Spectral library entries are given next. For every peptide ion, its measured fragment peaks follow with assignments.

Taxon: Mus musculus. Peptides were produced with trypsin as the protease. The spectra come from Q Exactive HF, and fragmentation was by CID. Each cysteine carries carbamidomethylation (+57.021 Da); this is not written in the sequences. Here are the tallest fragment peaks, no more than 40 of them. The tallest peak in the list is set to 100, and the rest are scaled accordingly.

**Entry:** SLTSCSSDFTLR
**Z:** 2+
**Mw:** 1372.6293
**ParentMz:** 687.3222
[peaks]
284.1636 : 6 <b3-H2O>
302.1729 : 6 <b3>
371.1914 : 9 <b4-H2O>
405.1326 : 6
536.3195 : 24 <y4>
539.7943 : 8
569.2573 : 14
571.3162 : 8
578.2617 : 14 <y10-H2O++>
586.7787 : 6
610.3374 : 7
617.2809 : 12
630.3143 : 6
634.3343 : 7
638.7270 : 6
650.3391 : 15
651.3109 : 14
665.8454 : 6
678.3422 : 11
678.8566 : 9
680.3409 : 6
714.3708 : 11
738.3655 : 8
738.3832 : 21 <y6>
825.4108 : 72 <y7>
925.5444 : 6
985.4482 : 43 <y8>
1027.5171 : 9
1054.4657 : 8 <y9-H2O>
1072.4705 : 38 <y9>
1079.5771 : 13
1172.5536 : 16
1173.5226 : 19 <y10>
1173.5302 : 13
1277.7137 : 8
1355.6302 : 25
1372.6504 : 80
1372.7229 : 100
1374.6350 : 34
1375.6918 : 64
END
Match probability: 0.99